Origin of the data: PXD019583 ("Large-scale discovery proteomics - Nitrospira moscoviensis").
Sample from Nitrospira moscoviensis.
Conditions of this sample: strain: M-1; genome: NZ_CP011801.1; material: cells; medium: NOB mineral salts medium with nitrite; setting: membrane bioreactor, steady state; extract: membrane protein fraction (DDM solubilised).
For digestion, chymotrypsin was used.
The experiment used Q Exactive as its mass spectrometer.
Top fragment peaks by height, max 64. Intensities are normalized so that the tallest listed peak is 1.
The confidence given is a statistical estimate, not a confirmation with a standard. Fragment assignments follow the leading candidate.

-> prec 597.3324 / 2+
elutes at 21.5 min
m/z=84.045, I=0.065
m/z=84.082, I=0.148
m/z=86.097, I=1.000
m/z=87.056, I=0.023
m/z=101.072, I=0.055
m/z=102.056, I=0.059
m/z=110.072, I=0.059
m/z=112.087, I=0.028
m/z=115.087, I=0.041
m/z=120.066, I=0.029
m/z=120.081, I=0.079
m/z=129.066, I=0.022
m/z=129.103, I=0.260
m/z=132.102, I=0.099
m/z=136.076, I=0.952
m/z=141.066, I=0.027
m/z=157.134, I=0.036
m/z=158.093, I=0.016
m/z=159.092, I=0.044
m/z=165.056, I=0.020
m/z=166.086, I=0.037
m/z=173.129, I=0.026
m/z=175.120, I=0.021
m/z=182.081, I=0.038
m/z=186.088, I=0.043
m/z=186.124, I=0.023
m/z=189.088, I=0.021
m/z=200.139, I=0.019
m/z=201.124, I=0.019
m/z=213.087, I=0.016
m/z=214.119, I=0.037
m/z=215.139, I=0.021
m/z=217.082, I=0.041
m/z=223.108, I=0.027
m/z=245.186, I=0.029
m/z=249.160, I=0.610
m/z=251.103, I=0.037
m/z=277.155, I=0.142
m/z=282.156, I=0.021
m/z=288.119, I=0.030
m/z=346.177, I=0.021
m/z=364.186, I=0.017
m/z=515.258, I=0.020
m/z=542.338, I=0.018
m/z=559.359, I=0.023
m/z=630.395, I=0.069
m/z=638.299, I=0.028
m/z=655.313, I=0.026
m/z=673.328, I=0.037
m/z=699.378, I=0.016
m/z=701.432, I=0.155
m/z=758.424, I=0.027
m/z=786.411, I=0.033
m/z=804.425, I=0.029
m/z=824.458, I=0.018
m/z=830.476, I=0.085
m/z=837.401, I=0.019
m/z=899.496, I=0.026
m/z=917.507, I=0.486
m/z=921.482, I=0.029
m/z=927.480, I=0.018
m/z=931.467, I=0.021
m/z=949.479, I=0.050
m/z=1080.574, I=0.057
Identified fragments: y1 = 132.102, y2 = 245.186, y5 = 559.359, y6 = 630.395, y7 = 701.432, y8 = 830.476, y9 = 917.507, y10 = 1080.574, b2 = 277.155, b3 = 364.186, b9 = 949.479, y9-H2O = 899.496, b3-H2O = 346.177, b9-H2O = 931.467, a2 = 249.160, a9 = 921.482, int. SI-CO = 173.129, int. SE-CO = 189.088, int. SI = 201.124, int. SE = 217.082, int. YS-CO = 223.108, int. YS = 251.103, int. SEA = 288.119, Imm-E-H2O = 84.045, Imm-L/I = 86.097, Imm-E = 102.056, Imm-R-NH3 = 112.087, Imm-Y = 136.076
Candidate: LYSEAARASIL [very high, 99%]
PTMs: none
Precursor error: +4.2 ppm
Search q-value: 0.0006
Stretches of unproven order: R7-S9